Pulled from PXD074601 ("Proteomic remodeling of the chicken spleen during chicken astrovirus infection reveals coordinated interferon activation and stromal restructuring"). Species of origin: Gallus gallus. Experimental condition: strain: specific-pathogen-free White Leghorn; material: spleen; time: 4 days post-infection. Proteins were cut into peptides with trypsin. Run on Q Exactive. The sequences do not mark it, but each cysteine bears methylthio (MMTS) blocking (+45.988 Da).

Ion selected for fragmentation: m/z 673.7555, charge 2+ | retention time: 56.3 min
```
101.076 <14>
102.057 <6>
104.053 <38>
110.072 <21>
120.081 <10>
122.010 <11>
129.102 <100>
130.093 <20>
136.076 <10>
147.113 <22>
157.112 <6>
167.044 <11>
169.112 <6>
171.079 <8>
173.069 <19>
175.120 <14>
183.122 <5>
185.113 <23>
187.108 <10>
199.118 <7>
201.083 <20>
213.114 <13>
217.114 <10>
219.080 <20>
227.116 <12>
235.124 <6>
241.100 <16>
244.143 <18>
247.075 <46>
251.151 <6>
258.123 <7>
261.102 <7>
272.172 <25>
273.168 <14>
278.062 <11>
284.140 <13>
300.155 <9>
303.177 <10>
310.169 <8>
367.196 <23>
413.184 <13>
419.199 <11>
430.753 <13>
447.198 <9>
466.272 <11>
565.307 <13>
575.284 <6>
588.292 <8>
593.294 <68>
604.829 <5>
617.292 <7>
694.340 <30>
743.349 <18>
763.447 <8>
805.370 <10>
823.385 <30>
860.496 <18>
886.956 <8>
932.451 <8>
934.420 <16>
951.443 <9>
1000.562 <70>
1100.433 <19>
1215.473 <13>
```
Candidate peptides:
1. MDCQETPEGYK [99%]
Calculated mass: 1345.4989 Da; Precursor error: -1.8 ppm; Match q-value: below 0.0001; Precursor neutral mass: 1345.496 Da
Labelled peaks:
imm(E)	102.057
imm(M)	104.053
y1-H2O	129.102
imm(Y)	136.076
y1	147.113
a2	219.080
b2	247.075
y3	367.196
y5-H2O	575.284
y5	593.294
y6	694.340
y7-H2O	805.370
y7	823.385
y8-NH3	934.420
y8	951.443
y9	1100.433
y10	1215.473